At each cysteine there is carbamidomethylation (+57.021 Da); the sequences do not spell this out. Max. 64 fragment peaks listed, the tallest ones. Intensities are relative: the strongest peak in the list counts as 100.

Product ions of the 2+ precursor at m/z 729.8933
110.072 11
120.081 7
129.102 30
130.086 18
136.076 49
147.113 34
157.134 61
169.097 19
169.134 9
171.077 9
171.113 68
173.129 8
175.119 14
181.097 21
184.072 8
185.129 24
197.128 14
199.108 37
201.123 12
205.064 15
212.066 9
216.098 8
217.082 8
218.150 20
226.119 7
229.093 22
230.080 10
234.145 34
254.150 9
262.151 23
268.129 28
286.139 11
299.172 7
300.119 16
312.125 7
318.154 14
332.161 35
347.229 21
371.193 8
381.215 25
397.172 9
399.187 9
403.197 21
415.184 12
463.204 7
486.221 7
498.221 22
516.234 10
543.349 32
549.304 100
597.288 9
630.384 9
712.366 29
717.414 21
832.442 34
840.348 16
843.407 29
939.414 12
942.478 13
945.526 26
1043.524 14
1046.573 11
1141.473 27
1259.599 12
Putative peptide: AINNTLDSSPVISK
How sure: 99%
Alternatives: -
Chemical formula: C62H107N17O23
Calculated monoisotopic mass: 1457.7726 Da
Precursor error: -0.4 ppm
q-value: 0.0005
Identified fragments:
y1-H2O: 129.10
y1-NH3: 130.09
y1: 147.11
a2: 157.13
b2: 185.13
y2: 234.15
b3: 299.17
y3: 347.23
internal-SSPV: 371.19
y5: 543.35
y6: 630.38
y7: 717.41
y8: 832.44
y9: 945.53
y10: 1046.57

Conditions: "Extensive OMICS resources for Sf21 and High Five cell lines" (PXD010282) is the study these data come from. Organisms in this study: Spodoptera frugiperda and Trichoplusia ni. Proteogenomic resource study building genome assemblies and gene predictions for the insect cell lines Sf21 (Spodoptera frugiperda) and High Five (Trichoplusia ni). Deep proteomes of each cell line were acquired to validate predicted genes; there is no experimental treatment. Experimental condition: strain: Sf21; material: cells; extract: tryptic peptides, high pH reversed-phase prefractionated; method: MaxQuant Andromeda peak list, HCD FTMS. Enzyme used for proteolysis: trypsin. Fragments with a clear isotope pattern were recalculated as singly charged ions.